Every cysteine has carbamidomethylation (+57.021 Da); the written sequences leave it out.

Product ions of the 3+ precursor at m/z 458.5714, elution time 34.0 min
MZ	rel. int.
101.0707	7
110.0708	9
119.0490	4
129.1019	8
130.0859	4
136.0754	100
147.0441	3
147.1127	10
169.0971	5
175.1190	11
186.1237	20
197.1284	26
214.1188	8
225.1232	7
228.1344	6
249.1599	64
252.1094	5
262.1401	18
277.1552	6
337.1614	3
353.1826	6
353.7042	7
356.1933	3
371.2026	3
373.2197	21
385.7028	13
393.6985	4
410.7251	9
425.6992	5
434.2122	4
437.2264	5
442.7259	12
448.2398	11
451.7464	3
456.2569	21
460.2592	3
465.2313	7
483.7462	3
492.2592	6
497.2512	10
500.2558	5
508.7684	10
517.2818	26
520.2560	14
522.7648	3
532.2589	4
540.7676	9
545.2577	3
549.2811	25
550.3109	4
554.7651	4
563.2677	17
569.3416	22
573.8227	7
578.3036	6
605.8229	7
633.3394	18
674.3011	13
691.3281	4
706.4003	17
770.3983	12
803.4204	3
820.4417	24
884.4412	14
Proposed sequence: YINVNHLM[Oxidation]PTR, 0.99
Mods: oxidation on M8
Formula: C60H96N18O17S
Error: +0.2 ppm
Matched intensity: 70%
Cleavages seen: 9 of 10
Organism: Toxoplasma gondii
Peak labels:
175.1190	y1
373.2197	y3
520.2560	y4
633.3394	y5
770.3983	y6
385.7028	y6++
884.4412	y7
442.7259	y7++
492.2592	y8++
549.2811	y9++
605.8229	y10++
277.1552	b2
356.1933	y3-NH3
456.2569	y4-CH4SO
569.3416	y5-CH4SO
706.4003	y6-CH4SO
353.7042	y6-CH4SO++
820.4417	y7-CH4SO
410.7251	y7-CH4SO++
434.2122	y7-NH3++
460.2592	y8-CH4SO++
483.7462	y8-NH3++
517.2818	y9-CH4SO++
573.8227	y10-CH4SO++
540.7676	b9-H2O++
249.1599	a2
186.1237	NV-CO internal
214.1188	NV internal
228.1344	IN internal
252.1094	NH internal
110.0708	imm. H
136.0754	imm. Y

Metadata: The sample originates from Toxoplasma gondii ME49. The sample: strain: ME49; extract: in-gel tryptic digest. Digested with trypsin. MS used: Orbitrap Eclipse.